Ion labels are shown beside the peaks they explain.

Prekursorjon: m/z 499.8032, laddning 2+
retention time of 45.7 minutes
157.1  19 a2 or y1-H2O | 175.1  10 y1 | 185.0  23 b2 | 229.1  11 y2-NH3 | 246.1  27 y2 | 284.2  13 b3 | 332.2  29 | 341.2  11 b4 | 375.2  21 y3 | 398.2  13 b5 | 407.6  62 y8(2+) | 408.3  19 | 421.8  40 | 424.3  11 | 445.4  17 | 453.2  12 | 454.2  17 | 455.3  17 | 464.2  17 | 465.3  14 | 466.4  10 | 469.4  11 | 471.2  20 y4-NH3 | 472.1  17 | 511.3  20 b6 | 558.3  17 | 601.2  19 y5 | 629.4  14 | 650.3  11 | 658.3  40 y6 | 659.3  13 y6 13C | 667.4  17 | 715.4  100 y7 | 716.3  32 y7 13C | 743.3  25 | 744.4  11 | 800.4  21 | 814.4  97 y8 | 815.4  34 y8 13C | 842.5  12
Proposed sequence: AIVGGIIEAR
Assignment confidence: confident
Runners-up: none in contention
Molecular formula: C44H79N13O13 | Error: -0.2 ppm | Bonds covered: 8 of 9 | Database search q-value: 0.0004 | Residues the ladder does not order: A1-I2

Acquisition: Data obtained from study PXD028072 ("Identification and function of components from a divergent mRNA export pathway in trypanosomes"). Sample species: Trypanosoma cruzi Dm28c. The sample: strain: Dm28c; genotype: wild type. Enzyme: trypsin. Instrument = LTQ Orbitrap XL ETD. Fragments were measured at unit resolution, so match them within 0.5 m/z.